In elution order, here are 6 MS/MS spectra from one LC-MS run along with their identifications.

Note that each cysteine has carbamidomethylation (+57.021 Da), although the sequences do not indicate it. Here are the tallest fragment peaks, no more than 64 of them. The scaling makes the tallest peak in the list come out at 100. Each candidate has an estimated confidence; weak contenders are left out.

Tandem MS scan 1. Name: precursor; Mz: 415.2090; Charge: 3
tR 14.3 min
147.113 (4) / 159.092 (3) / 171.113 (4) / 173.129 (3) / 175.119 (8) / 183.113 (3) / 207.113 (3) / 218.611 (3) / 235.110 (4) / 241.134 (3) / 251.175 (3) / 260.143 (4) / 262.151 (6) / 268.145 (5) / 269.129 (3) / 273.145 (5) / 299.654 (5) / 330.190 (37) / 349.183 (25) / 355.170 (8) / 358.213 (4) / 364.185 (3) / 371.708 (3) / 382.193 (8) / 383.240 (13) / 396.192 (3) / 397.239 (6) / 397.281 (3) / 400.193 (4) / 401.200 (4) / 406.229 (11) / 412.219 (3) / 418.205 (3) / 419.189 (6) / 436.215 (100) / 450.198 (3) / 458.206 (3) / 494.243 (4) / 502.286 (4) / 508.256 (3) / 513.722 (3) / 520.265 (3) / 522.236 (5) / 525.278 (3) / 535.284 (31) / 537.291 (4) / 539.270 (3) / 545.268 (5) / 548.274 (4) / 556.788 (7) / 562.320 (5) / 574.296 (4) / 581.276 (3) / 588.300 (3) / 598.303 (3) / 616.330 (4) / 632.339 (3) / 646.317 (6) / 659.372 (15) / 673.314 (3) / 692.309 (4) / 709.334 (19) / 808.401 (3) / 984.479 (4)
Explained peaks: 175.119 is y1 +R, 262.151 is y2 +S, 349.183 is y3 +S, 436.215 is y4 +S, 218.611 is y4++, 535.284 is y5 +V, 268.145 is y5++, 984.479 is y9, 556.788 is y10++ +K, 260.143 is b2 +MK, 494.243 is b4 +FS, 581.276 is b5 +S, 709.334 is b6 +Q, 355.170 is b6++, 808.401 is b7 +V, 418.205 is y4-H2O, 419.189 is y4-NH3, 646.317 is y6-NH3, 548.274 is y10-NH3++, 692.309 is b6-NH3, 396.192 is b7-NH3++, 207.113 is int. FS-CO, 235.110 is int. FS, 450.198 is int. FSSQ
Likeliest peptide: MKFSSQVSSSR
P(correct): 99%
Calculated mass: 1242.6027 Da; Cleavages seen: 9 of 10; From protein: Ribosomal protein RPL26 (RPL26, A0A125YI80); Organism: Toxoplasma gondii; Neutral mass: 1242.605 Da; Residues the ladder does not order: F3-S4

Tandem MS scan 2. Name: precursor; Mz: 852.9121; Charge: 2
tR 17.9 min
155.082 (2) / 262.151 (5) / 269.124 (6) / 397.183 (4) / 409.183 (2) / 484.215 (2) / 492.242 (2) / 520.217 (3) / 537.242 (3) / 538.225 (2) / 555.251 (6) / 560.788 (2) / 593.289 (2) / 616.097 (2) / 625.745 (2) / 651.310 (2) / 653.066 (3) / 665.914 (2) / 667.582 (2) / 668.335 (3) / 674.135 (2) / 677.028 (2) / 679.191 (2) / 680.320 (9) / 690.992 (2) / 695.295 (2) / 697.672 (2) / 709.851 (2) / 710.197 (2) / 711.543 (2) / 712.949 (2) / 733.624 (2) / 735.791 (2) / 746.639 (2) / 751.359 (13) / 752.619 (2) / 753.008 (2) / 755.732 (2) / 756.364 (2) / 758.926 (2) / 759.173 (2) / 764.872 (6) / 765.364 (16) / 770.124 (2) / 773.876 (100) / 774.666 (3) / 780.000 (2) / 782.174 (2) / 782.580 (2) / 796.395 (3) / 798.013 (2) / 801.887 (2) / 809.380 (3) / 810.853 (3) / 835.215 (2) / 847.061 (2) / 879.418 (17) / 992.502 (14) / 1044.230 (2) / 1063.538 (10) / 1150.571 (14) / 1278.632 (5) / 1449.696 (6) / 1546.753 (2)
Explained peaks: 262.151 is y2 +SR, 492.242 is y4 +TE, 593.289 is y5 +T, 680.320 is y6 +S, 751.359 is y7 +A, 879.418 is y8 +Q, 992.502 is y9 +I, 1063.538 is y10 +A, 1150.571 is y11 +S, 1278.632 is y12 +Q, 1449.696 is y14 +GN, 1546.753 is y15 +P, 773.876 is y15++, 555.251 is b6, 764.872 is y15-H2O++, 765.364 is y15-NH3++, 409.183 is b5-H2O, 537.242 is b6-H2O, 538.225 is b6-NH3, 155.082 is int. PG, 269.124 is int. PGN, 397.183 is int. PGNQ, 484.215 is int. PGNQS
Likeliest peptide: SAPGNQSAIQASTTESR
P(correct): 99%
Calculated mass: 1703.8075 Da; Cleavages seen: 12 of 16; From protein: Acetyl-CoA carboxylase ACC1 (ACC1, S8FE00); Organism: Toxoplasma gondii; Neutral mass: 1703.810 Da; Residues the ladder does not order: S1-A2, G4-N5, T14-E15, S16-R17

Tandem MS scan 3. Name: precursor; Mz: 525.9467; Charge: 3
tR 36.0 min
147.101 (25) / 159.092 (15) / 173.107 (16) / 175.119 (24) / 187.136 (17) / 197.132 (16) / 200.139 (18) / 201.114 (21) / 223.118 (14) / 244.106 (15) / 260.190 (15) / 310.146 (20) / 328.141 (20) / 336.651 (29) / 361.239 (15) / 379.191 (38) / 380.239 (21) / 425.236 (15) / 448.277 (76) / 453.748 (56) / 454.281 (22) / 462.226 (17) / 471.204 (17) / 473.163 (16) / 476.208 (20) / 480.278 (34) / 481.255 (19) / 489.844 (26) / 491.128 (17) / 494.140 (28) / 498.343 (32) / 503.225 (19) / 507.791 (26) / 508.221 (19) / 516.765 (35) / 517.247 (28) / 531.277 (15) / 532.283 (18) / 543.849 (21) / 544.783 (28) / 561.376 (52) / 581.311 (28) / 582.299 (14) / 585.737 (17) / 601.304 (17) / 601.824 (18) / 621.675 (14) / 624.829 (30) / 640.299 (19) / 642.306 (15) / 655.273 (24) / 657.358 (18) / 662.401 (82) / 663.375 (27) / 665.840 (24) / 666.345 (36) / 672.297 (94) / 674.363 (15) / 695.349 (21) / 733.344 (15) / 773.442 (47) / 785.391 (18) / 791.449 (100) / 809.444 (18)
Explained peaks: 361.239 is y3 +TLK, 448.277 is y4 +S, 662.401 is y6 +TL, 791.449 is y7 +E, 200.139 is b2 +AK, 672.297 is b6, 336.651 is b6++, 785.391 is b7 +L, 773.442 is y7-H2O, 655.273 is b6-NH3, 328.141 is b6-NH3++, 473.163 is int. DQND
Likeliest peptide: AKDQNDLETLSTLK
P(correct): 90%
Calculated mass: 1574.8152 Da; Cleavages seen: 6 of 13; From protein: Uncharacterized protein (TGME49_244470, S8GFE9); Organism: Toxoplasma gondii; Neutral mass: 1574.818 Da; Residues the ladder does not order: A1-K2, D3-D6, T9-L10, T12-K14

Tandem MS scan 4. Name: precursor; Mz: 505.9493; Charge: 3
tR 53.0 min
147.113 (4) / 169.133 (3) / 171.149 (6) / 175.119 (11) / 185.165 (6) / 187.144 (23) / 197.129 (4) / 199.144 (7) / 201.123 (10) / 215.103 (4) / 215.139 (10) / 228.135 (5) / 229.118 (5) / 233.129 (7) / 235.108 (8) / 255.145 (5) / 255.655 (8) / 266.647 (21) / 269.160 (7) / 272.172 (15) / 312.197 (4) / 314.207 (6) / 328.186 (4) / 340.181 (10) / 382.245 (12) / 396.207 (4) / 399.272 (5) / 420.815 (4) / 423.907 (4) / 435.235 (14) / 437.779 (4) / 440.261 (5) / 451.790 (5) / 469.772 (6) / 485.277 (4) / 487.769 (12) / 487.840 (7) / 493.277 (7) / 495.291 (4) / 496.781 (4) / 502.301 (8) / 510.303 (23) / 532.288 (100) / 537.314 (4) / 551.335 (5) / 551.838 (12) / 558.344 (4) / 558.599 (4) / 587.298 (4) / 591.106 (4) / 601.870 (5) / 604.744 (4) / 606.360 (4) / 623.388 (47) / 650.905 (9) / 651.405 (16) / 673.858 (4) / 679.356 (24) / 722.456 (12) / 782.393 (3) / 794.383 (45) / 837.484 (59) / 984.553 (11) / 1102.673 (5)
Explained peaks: 175.119 is y1 +R, 272.172 is y2 +P, 435.235 is y3 +Y, 532.288 is y4 +P, 266.647 is y4++, 679.356 is y5 +F, 340.181 is y5++, 794.383 is y6 +D, 382.245 is b4, 510.303 is b5 +Q, 255.655 is b5++, 623.388 is b6 +L, 312.197 is b6++, 722.456 is b7 +V, 837.484 is b8 +D, 984.553 is b9 +F, 255.145 is y2-NH3, 493.277 is b5-NH3, 606.360 is b6-NH3, 169.133 is int. PV-CO, 197.129 is int. PV, 215.103 is int. VD, 228.135 is int. VQ, 328.186 is int. LVD
Likeliest peptide: KGPVQLVDFPYPR
P(correct): 99%
Calculated mass: 1514.8245 Da; Cleavages seen: 9 of 12; From protein: TTF-type domain-containing protein (TGME49_269420, S8GIP9); Organism: Toxoplasma gondii; Neutral mass: 1514.826 Da; Residues the ladder does not order: K1-V4

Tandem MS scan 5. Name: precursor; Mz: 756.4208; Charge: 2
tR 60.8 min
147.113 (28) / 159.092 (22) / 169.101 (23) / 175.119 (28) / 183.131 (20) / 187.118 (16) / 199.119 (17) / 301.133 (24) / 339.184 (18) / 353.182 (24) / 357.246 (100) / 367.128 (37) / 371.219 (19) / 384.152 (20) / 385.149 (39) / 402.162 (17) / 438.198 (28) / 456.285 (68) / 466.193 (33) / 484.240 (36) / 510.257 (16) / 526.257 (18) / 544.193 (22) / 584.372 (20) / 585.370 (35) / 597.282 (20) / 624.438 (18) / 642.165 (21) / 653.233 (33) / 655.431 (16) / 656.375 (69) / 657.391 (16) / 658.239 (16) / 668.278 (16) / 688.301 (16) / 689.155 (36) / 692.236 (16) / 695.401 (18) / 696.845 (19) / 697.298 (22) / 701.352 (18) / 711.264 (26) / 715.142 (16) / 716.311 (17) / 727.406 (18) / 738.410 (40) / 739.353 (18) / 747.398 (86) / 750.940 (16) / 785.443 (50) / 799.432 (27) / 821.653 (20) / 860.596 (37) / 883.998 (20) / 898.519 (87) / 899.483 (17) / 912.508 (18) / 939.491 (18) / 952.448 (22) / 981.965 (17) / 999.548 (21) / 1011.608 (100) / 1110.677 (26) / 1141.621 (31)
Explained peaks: 147.113 is y1 +K, 357.246 is y3 +PL, 585.370 is y5 +EV, 785.443 is y7 +EA, 898.519 is y8 +L, 1011.608 is y9 +L, 1110.677 is y10 +V, 402.162 is b4, 727.406 is b7 +VLL, 384.152 is b4-H2O, 597.282 is b6-NH3
Likeliest peptide: QGDTVLLEAEVPLK
P(correct): 99%
Calculated mass: 1510.8243 Da; Cleavages seen: 7 of 13; From protein: Elongation factor G, mitochondrial (TGME49_260170, S8GCD1); Organism: Toxoplasma gondii; Neutral mass: 1510.827 Da; Residues the ladder does not order: Q1-T4, E8-A9, E10-V11, P12-L13

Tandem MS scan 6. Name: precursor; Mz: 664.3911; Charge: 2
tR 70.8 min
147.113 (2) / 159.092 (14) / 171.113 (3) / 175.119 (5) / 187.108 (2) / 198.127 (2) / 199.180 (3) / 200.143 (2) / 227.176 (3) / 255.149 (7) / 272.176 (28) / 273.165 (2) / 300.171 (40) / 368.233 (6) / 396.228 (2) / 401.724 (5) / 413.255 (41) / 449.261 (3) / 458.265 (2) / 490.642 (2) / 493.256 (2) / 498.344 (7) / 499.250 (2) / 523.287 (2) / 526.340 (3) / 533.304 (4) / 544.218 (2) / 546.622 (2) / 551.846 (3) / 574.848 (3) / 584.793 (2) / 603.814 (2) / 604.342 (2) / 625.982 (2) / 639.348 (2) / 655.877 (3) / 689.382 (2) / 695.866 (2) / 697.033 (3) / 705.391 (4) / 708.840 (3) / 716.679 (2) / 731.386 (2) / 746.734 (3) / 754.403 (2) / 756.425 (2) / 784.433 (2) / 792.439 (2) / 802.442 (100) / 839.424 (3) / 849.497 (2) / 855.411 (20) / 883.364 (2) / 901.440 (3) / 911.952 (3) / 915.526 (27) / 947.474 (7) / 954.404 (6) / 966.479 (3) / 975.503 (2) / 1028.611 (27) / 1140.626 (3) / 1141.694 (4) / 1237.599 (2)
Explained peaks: 175.119 is y1 +R, 533.304 is y5, 604.342 is y6 +A, 705.391 is y7 +T, 802.442 is y8 +P, 401.724 is y8++, 915.526 is y9 +L, 458.265 is y9++, 1028.611 is y10 +L, 1141.694 is y11 +L, 300.171 is b2 +WL, 413.255 is b3 +L, 526.340 is b4 +L, 784.433 is y8-H2O, 449.261 is y9-H2O++, 272.176 is a2, 498.344 is a4, 655.877 is precursor-NH3++, 199.180 is int. LL-CO, 227.176 is int. LL, 159.092 is immonium W
Likeliest peptide: WLLLPTASASLR
P(correct): 99%
Calculated mass: 1326.7660 Da; Cleavages seen: 8 of 11; From protein: AP2 domain transcription factor AP2VIII-4 (AP2VIII4, S8F1W8); Organism: Toxoplasma gondii; Neutral mass: 1326.768 Da; Residues the ladder does not order: S8-L11

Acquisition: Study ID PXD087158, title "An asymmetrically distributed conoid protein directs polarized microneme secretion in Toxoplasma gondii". The biological material was derived from Toxoplasma gondii ME49. Experimental condition: extract: streptavidin enrichment of biotinylated proteins, in-gel tryptic digest. Proteolysis was carried out with trypsin.